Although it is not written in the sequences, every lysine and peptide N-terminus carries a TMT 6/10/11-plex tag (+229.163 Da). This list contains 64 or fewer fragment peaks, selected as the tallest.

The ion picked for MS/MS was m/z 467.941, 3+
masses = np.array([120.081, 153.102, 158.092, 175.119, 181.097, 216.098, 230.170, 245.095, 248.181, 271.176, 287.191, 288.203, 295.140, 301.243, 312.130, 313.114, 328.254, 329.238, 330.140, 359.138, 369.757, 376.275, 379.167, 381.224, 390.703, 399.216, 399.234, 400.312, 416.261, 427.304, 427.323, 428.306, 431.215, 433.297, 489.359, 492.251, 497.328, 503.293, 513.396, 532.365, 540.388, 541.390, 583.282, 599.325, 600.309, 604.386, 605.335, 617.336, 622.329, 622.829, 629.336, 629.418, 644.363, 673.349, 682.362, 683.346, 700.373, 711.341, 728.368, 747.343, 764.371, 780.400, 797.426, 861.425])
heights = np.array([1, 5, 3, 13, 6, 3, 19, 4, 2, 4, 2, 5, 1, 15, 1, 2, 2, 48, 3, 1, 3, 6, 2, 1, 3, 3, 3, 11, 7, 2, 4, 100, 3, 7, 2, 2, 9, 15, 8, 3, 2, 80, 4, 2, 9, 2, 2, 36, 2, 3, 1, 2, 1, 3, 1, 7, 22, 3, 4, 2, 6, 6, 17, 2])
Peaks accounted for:
  158.092 y1-NH3
  175.119 y1
  216.098 int(SQ)
  230.170 tag ion
  245.095 int(PM(+15.99))
  271.176 y2-NH3
  288.203 y2
  301.243 a1
  312.130 int(NSQ-H2O)
  329.238 b1
  330.140 int(NSQ)
  359.138 int(PM(+15.99)N)
  399.216 y7-CH4SO++
  399.234 y3-NH3
  400.312 a2
  416.261 y3
  428.306 b2
  431.215 y7++
  503.293 y4
  513.396 a3
  541.390 b3
  599.325 y5-H2O
  600.309 y5-NH3
  617.336 y5
  700.373 y6-CH4SO
  747.343 y6-NH3
  764.371 y6
  797.426 y7-CH4SO
  861.425 y7
Potential peptides:
1. VVLPM(+15.99)NSQIR, probability 99%
Formula: C58[13C]4H109N16[15N]O17S
Cleavages seen: 9 of 9

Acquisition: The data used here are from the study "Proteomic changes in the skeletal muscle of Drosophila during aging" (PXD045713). The material is from Drosophila melanogaster. The sample: run type: fraction series; strain: w1118; material: thorax (skeletal muscle), male; mixed conditions: age 1 week and 8 weeks; fraction: 9. Digestion protease: trypsin. Instrument = Orbitrap Fusion; fragmentation = HCD.